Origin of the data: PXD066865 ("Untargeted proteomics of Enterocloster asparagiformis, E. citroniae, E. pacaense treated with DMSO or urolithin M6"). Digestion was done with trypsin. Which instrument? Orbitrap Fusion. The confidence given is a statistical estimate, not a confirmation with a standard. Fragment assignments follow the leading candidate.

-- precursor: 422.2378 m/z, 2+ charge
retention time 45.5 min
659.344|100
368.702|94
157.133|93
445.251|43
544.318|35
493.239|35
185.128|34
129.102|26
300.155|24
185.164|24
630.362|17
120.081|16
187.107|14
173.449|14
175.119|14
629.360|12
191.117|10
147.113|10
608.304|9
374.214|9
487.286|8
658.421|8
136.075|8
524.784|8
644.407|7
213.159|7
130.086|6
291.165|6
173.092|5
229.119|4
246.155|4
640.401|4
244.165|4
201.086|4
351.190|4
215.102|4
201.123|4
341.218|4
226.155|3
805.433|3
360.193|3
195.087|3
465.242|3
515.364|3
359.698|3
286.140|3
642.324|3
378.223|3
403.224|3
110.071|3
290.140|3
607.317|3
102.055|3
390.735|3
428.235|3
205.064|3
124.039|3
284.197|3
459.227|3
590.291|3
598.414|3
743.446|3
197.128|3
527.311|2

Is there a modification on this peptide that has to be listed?
No modifications to list.

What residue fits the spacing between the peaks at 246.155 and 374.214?
A gap of 128.059 fits glutamine (Q), residue mass 128.059.

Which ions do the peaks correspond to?
y1 +R = 175.119, y2 +A = 246.155, y3 +Q = 374.214, y4 +A = 445.251, y5 +V = 544.318, y6 +D = 659.344, b2 +AL = 185.128, b3 +D = 300.155, y6-17 = 642.324, a2 = 157.133, internal DV-28 = 187.107, internal LD-28 = 201.123, internal DV = 215.102, internal LD = 229.119, internal DVA = 286.140

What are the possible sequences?
ALDVAQAR
Match confidence: 0.99
Further peaks fit a co-eluting peptide: VIAAPVSGK [z=2] - y1 = 147.113, b2 = 213.159, b3 = 284.197, y3 = 291.165, y5 = 487.286, y7 = 629.360